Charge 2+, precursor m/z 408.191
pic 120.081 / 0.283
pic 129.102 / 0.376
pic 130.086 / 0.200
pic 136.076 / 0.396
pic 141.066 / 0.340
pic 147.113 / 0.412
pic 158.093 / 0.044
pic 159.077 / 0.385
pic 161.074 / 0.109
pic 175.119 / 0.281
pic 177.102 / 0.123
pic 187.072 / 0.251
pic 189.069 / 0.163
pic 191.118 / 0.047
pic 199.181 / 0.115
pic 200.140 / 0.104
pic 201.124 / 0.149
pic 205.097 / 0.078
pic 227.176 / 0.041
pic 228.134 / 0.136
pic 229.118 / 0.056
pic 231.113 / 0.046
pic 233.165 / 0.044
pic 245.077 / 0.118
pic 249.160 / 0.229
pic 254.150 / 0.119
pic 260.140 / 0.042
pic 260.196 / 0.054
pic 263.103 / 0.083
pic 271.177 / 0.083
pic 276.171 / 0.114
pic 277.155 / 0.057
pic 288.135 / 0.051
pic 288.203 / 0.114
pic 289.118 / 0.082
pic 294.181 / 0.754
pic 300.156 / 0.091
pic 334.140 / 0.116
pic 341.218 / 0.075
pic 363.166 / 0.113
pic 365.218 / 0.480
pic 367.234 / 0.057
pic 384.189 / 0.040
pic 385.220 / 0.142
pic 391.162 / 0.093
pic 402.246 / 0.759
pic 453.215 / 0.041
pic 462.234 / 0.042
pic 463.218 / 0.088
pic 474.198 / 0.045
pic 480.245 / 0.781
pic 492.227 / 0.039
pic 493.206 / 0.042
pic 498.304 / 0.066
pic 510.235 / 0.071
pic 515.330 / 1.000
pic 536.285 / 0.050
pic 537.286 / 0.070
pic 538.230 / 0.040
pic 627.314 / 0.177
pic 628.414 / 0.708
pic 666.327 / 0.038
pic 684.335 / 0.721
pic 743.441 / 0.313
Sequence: MGFN(+0.98)AFK, probability 99%
Chemical formula: C38H54N8O10S; Bonds covered: 6 of 6; Measured neutral mass: 814.367 Da
What each peak is:
pic 120.081 / 0.283 [immonium F]
pic 129.102 / 0.376 [y1-H2O]
pic 130.086 / 0.200 [y1-NH3]
pic 136.076 / 0.396 [?]
pic 141.066 / 0.340 [?]
pic 147.113 / 0.412 [y1]
pic 158.093 / 0.044 [?]
pic 159.077 / 0.385 [?]
pic 161.074 / 0.109 [a2]
pic 175.119 / 0.281 [?]
pic 177.102 / 0.123 [?]
pic 187.072 / 0.251 [?]
pic 189.069 / 0.163 [b2]
pic 191.118 / 0.047 [?]
pic 199.181 / 0.115 [?]
pic 200.140 / 0.104 [?]
pic 201.124 / 0.149 [?]
pic 205.097 / 0.078 [?]
pic 227.176 / 0.041 [?]
pic 228.134 / 0.136 [?]
pic 229.118 / 0.056 [?]
pic 231.113 / 0.046 [?]
pic 233.165 / 0.044 [?]
pic 245.077 / 0.118 [?]
pic 249.160 / 0.229 [?]
pic 254.150 / 0.119 [?]
pic 260.140 / 0.042 [?]
pic 260.196 / 0.054 [?]
pic 263.103 / 0.083 [?]
pic 271.177 / 0.083 [?]
pic 276.171 / 0.114 [y2-H2O]
pic 277.155 / 0.057 [y2-NH3]
pic 288.135 / 0.051 [?]
pic 288.203 / 0.114 [?]
pic 289.118 / 0.082 [?]
pic 294.181 / 0.754 [y2]
pic 300.156 / 0.091 [?]
pic 334.140 / 0.116 [int FN(+0.98)A]
pic 341.218 / 0.075 [?]
pic 363.166 / 0.113 [?]
pic 365.218 / 0.480 [y3]
pic 367.234 / 0.057 [?]
pic 384.189 / 0.040 [?]
pic 385.220 / 0.142 [?]
pic 391.162 / 0.093 [int GFN(+0.98)A]
pic 402.246 / 0.759 [?]
pic 453.215 / 0.041 [?]
pic 462.234 / 0.042 [y4-H2O]
pic 463.218 / 0.088 [y4-NH3]
pic 474.198 / 0.045 [?]
pic 480.245 / 0.781 [y4]
pic 492.227 / 0.039 [?]
pic 493.206 / 0.042 [?]
pic 498.304 / 0.066 [?]
pic 510.235 / 0.071 [?]
pic 515.330 / 1.000 [?]
pic 536.285 / 0.050 [?]
pic 537.286 / 0.070 [?]
pic 538.230 / 0.040 [?]
pic 627.314 / 0.177 [y5]
pic 628.414 / 0.708 [?]
pic 666.327 / 0.038 [?]
pic 684.335 / 0.721 [y6]
pic 743.441 / 0.313 [?]

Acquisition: Species: Homo sapiens. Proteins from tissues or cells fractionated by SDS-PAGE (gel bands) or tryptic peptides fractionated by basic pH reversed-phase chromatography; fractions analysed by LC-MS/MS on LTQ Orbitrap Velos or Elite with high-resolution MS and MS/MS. The sample: clinical group: histologically normal; time: adult; material: monocytes; extract: basic reversed-phase peptide fractionation; method: basic reversed-phase fractionation, LTQ Orbitrap Elite; fraction: 11. The protease used was trypsin. Fragmented using HCD.